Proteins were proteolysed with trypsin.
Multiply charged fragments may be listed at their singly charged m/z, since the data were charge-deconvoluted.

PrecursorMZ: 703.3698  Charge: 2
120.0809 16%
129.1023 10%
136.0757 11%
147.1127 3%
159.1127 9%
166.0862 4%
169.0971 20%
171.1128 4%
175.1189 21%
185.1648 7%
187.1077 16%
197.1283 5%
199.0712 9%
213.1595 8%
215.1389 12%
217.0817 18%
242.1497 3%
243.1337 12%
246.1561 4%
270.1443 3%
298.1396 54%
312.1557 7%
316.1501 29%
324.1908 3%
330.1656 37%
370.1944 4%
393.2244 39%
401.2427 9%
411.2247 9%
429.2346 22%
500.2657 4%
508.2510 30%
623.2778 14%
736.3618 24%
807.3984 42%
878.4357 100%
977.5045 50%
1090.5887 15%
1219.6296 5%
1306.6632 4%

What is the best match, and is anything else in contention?
VSELVAALDDFAR
Certainty: 99%
Competing matches: none close

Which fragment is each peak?
175.1189 → y1
246.1561 → y2
393.2244 → y3
508.2510 → y4
623.2778 → y5
736.3618 → y6
807.3984 → y7
878.4357 → y8
977.5045 → y9
1090.5887 → y10
1219.6296 → y11
1306.6632 → y12
187.1077 → b2
316.1501 → b3
429.2346 → b4
169.0971 → b2-H2O
298.1396 → b3-H2O
411.2247 → b4-H2O
159.1127 → a2
171.1128 → internal-VA
185.1648 → internal-LV-CO
199.0712 → internal-SE-H2O
213.1595 → internal-LV
215.1389 → internal-EL-CO
217.0817 → internal-SE
242.1497 → internal-VAA
243.1337 → internal-EL
312.1557 → internal-SEL-H2O
330.1656 → internal-SEL
120.0809 → imm. F

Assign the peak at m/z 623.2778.
m/z 623.2778 = y5; the last 5 residues (DDFAR), charge 1+.

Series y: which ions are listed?
y1, y2, y3, y4, y5, y6, y7, y8, y9, y10, y11 and y12.

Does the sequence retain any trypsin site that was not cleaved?
The peptide contains none.

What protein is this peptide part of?
Laminin subunit alpha-2 isoform X1 (LOC118273145, A0A9R0ETU8, Spodoptera frugiperda), residues 1705 to 1717; the same sequence is also encoded elsewhere (other genes: 1).